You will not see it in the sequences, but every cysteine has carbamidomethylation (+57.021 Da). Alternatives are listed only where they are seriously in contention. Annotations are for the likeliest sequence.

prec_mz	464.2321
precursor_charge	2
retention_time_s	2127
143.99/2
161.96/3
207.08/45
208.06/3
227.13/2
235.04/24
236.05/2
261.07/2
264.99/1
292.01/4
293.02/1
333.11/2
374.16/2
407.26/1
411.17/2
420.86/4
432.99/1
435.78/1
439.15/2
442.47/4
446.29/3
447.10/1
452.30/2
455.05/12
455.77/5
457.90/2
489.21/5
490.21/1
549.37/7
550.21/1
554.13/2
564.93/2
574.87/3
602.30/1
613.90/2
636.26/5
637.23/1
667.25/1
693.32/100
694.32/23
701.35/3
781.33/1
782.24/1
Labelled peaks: y4 489.21 | y5 636.26 | y6 693.32 | y7²⁺ 420.86 | b2 235.04 | b3 292.01 | b4 439.15 | a2 207.08 | precursor-H2O²⁺ 455.05 | y4 iso1 490.21 | y5 iso1 637.23 | y6 iso1 694.32
Match: SFGFDINK
Match probability: 99%
Modified residues: none; Elemental formula: C43H62N10O13; Calculated mass: 926.4498 Da; Bonds covered: 4 of 7; Order taken from the database: D5-K8

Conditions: Instrument = Orbitrap Fusion ETD; fragmentation = CID. Expect fragment mass errors of up to 0.5 m/z. Origin: chemical peptide synthesis.